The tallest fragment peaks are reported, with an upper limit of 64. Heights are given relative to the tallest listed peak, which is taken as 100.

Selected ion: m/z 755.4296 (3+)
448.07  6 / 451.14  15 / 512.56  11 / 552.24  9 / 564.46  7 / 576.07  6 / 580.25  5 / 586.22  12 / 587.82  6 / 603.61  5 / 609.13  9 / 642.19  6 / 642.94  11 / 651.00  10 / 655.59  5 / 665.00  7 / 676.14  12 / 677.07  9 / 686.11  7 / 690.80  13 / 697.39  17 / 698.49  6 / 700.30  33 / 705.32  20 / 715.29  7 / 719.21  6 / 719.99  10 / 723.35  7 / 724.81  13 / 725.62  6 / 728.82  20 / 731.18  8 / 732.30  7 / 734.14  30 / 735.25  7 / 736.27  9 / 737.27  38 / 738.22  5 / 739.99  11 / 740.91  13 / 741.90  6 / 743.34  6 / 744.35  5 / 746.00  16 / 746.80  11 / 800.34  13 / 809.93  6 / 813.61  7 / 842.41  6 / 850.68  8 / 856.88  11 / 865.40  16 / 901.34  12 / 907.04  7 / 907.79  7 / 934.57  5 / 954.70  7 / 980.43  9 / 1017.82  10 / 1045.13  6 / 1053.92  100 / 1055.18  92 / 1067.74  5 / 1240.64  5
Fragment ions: 552.24 = y4; 736.27 = y6; 865.40 = y7; 980.43 = y8; 1240.64 = y10; 728.82 = y12++; 737.27 = b1; 586.22 = b5++; 642.94 = b6++; 700.30 = b7++; 800.34 = b9++; 856.88 = b10++; 719.99 = y12-H2O++; 738.22 = b1 isotope
Suggested sequence: (+304.21)-K(+304.21)ASEFLDEALLTYR, almost certain
Chemical formula: C91[13C]14H168N20[15N]4O30; Monoisotopic mass: 2263.2709 Da; Precursor error: -1.7 ppm; Species: Homo sapiens; Residues whose order the peaks leave open: S3-E4, L11-R14

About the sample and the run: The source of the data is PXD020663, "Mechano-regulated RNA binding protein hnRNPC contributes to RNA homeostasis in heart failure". Sampled organism(s): Homo sapiens. enzyme=trypsin. Instrument and fragmentation method: Orbitrap Fusion Lumos, CID. Fragment masses are of low resolution, good to about 0.5 m/z.